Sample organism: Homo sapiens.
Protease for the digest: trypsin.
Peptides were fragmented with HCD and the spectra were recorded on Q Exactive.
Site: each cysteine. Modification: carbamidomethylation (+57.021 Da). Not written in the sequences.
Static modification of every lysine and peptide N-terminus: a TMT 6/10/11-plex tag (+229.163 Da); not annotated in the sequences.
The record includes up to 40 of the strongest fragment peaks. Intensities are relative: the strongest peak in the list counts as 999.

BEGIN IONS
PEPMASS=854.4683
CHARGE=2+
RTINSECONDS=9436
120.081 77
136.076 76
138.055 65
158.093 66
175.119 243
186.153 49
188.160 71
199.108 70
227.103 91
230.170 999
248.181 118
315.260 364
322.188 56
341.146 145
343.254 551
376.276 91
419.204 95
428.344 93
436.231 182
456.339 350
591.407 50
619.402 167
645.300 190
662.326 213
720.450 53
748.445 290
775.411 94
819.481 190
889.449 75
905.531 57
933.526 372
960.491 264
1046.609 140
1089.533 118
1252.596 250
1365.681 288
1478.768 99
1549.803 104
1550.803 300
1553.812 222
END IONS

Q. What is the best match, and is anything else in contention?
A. LLYEANLPENFR
Estimated confidence: 99%

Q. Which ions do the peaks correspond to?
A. immonium F at 120.08, immonium Y at 136.08, y(1)-NH3 at 158.09, y(1) at 175.12, int. PE-CO at 199.11, int. PE at 227.10, intact tag at 230.17, a(1) at 315.26, y(2) at 322.19, int. PEN at 341.15, b(1) at 343.25, y(3)-NH3 at 419.20, a(2) at 428.34, y(3) at 436.23, b(2) at 456.34, a(3) at 591.41, b(3) at 619.40, y(5)-NH3 at 645.30, y(5) at 662.33, a(4) at 720.45, b(4) at 748.45, y(6) at 775.41, b(5) at 819.48, y(7) at 889.45, a(6) at 905.53, b(6) at 933.53, y(8) at 960.49, b(7) at 1046.61, y(9) at 1089.53, y(10) at 1252.60, y(11) at 1365.68

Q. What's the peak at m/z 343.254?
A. m/z 343.254 = b(1); the first residue (L), charge 1+.

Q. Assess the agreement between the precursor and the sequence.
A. The theoretical value, m/z 854.4670, yields a relative error of +1.5 ppm.

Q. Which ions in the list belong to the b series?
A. b1, b2, b3, b4, b5, b6 and b7.

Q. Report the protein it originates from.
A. Stromal membrane-associated protein 1 (SMAP1, Q8IYB5), residues 96 to 107.